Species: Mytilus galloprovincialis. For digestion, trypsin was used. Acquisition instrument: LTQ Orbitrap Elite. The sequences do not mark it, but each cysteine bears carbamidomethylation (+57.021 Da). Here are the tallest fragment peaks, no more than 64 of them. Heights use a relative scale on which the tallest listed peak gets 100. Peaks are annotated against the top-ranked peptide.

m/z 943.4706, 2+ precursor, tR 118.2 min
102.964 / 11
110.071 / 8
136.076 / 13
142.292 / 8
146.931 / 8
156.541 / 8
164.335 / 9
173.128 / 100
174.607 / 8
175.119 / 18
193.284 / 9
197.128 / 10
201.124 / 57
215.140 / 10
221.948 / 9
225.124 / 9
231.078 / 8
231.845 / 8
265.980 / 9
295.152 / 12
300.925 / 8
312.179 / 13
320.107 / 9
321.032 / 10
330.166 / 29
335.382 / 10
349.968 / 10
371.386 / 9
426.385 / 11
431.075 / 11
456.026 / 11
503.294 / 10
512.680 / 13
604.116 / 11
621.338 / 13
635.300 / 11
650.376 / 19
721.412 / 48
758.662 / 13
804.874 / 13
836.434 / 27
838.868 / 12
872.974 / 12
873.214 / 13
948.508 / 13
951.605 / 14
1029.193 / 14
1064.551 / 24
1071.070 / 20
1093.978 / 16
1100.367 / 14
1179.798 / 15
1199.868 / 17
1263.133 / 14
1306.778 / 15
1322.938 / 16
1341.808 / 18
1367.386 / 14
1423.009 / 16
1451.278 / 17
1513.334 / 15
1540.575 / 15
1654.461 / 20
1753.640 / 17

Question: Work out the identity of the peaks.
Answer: y1 +R (175.119); y2 +H (312.179); y5 +PIQ (650.376); y6 +A (721.412); y7 +D (836.434); y9 +LD (1064.551); b2 +TV (201.124); b3 +E (330.166); y2-17 (295.152); a2 (173.128); H immonium (110.071); Y immonium (136.076)

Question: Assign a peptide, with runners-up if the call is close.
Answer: TVELDTYLDDAPIQHR
ID confidence: firm

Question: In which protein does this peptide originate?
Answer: Actin-modulator (MGAL_10B052904, A0A8B6HHG6), residues 112 to 127.